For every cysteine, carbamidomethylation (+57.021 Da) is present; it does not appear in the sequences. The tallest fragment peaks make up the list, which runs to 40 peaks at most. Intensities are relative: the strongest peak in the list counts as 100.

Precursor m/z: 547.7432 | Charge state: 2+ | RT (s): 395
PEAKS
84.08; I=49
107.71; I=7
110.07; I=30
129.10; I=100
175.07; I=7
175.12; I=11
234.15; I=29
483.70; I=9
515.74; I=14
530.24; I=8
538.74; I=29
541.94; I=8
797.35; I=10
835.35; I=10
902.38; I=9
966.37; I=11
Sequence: KMM[Oxidation]DAMHSK
Estimated probability: 55%
Also possible: KMMDAM[Oxidation]HSK, probability 35%
These differ only in where the modification sits.
Source protein: Uncharacterized protein (A0A7M7TCF4); Location: 599-607; Organism: Nasonia vitripennis
Labelled peaks, taking the likeliest candidate: 129.10 (y1-H2O), 84.08 (Imm-K-NH3), 110.07 (Imm-H), 538.74 (parent-H2O++), 234.15 (y2), 515.74 (parent-CH4SO++), 966.37 (y8), 797.35 (b7-CH4SO), 835.35 (y7), 483.70 (y8++)

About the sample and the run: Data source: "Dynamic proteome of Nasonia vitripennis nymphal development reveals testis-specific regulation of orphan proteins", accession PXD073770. The sample comes from Nasonia vitripennis. Digested with trypsin. Mass spectrometer used: Q Exactive HF.